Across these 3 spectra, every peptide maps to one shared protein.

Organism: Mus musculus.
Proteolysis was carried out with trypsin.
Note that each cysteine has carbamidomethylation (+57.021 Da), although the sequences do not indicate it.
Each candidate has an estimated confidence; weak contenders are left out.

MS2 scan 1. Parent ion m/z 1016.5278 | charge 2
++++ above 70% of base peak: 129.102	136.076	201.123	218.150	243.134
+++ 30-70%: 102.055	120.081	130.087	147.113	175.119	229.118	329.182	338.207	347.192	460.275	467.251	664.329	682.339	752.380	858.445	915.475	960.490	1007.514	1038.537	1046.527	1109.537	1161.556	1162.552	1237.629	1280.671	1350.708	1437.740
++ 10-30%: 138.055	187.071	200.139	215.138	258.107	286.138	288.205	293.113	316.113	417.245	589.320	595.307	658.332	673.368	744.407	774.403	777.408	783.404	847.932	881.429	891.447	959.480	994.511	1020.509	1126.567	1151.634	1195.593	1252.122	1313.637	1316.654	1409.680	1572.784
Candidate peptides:
1. (-17.03)-QLLEQSLKDLEYELEAK: 99%
Assignments: [(147.113, "y1 +K"), (218.150, "y2 +A"), (347.192, "y3 +E"), (460.275, "y4 +L"), (589.320, "y5 +E"), (752.380, "y6 +Y"), (881.429, "y7 +E"), (994.511, "y8 +L"), (1109.537, "y9 +D"), (1237.629, "y10 +K"), (1350.708, "y11 +L"), (1437.740, "y12 +S"), (783.404, "y13²⁺ +Q"), (847.932, "y14²⁺ +E"), (338.207, "b3 +(-17.03)-QLL"), (467.251, "b4 +E"), (595.307, "b5 +Q"), (682.339, "b6 +S"), (1038.537, "b9 +LKD"), (1151.634, "b10 +L"), (1280.671, "b11 +E"), (1572.784, "b13 +YE"), (129.102, "y1-H2O"), (130.087, "y1-NH3"), (200.139, "y2-H2O"), (201.123, "y2-NH3"), (329.182, "y3-H2O"), (774.403, "y13-H2O²⁺"), (664.329, "b6-H2O"), (777.408, "b7-H2O"), (1007.514, "precursor-H2O²⁺"), (215.138, "internal LE-CO"), (229.118, "internal DL"), (243.134, "internal LE"), (258.107, "internal EQ"), (293.113, "internal EY"), (102.055, "imm. E"), (136.076, "imm. Y")]

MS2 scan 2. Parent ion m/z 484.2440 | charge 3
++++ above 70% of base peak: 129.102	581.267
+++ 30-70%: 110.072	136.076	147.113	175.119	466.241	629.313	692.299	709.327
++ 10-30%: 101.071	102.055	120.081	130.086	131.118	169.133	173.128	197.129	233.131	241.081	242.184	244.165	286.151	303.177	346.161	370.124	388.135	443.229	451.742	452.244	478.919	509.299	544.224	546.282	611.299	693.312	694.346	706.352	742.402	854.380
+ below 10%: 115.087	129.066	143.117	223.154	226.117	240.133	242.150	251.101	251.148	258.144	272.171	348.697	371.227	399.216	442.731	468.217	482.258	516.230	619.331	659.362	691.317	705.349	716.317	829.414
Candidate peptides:
1. LKEEELQDYQR: 98%
Assignments: [(175.119, "y1 +R"), (303.177, "y2 +Q"), (466.241, "y3 +Y"), (581.267, "y4 +D"), (709.327, "y5 +Q"), (242.184, "b2 +LK"), (371.227, "b3 +E"), (629.313, "b5 +EE"), (742.402, "b6 +L"), (286.151, "y2-NH3"), (691.317, "y5-H2O"), (692.299, "y5-NH3"), (346.161, "y5-H2O²⁺"), (482.258, "b4-H2O"), (611.299, "b5-H2O"), (240.133, "internal KE-H2O"), (242.150, "internal LQ"), (258.144, "internal KE"), (370.124, "internal EEE-H2O"), (388.135, "internal EEE"), (516.230, "internal KEEE"), (101.071, "imm. Q"), (102.055, "imm. E"), (136.076, "imm. Y")]

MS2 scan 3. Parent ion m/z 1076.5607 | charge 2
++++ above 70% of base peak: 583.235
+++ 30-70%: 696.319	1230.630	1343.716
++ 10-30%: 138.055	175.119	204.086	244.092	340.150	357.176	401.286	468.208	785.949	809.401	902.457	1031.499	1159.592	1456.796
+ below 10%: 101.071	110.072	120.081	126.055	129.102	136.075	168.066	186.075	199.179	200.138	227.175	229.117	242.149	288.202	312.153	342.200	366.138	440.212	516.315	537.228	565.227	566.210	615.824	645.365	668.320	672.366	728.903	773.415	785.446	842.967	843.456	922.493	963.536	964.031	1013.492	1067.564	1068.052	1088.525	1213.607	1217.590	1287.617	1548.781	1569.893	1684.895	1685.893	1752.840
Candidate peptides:
1. (-17.03)-QDLQDLLIAKEEQEDLLR: 99%
Assignments: [(175.119, "y1 +R"), (288.202, "y2 +L"), (401.286, "y3 +L"), (516.315, "y4 +D"), (773.415, "y6 +QE"), (902.457, "y7 +E"), (1031.499, "y8 +E"), (1159.592, "y9 +K"), (1230.630, "y10 +A"), (615.824, "y10²⁺"), (1343.716, "y11 +I"), (672.366, "y11²⁺"), (1456.796, "y12 +L"), (728.903, "y12²⁺"), (1569.893, "y13 +L"), (785.446, "y13²⁺"), (1684.895, "y14 +D"), (963.536, "y16²⁺ +LQ"), (340.150, "b3 +(-17.03)-QDL"), (468.208, "b4 +Q"), (583.235, "b5 +D"), (696.319, "b6 +L"), (809.401, "b7 +L"), (922.493, "b8 +I"), (1013.492, "y8-H2O"), (1213.607, "y10-NH3"), (565.227, "b5-H2O"), (566.210, "b5-NH3"), (312.153, "a3"), (440.212, "a4"), (668.320, "a6"), (1068.052, "precursor-NH3²⁺"), (199.179, "internal LL-CO"), (200.138, "internal AK"), (227.175, "internal LL"), (229.117, "internal DL"), (242.149, "internal LQ"), (244.092, "internal QD"), (342.200, "internal DLL"), (357.176, "internal DLQ"), (101.071, "imm. Q"), (785.949, "y13²⁺+i"), (964.031, "y16²⁺+i"), (1685.893, "y14+i")]

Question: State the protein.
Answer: Cingulin-like protein 1 (Cgnl1, Q6AW69).

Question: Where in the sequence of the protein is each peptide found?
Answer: QDLQDLLIAKEEQEDLLR (733-750), LKEEELQDYQR (1012-1022), QLLEQSLKDLEYELEAK (1032-1048).

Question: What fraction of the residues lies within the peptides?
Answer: 46 of 1297 residues covered (4%).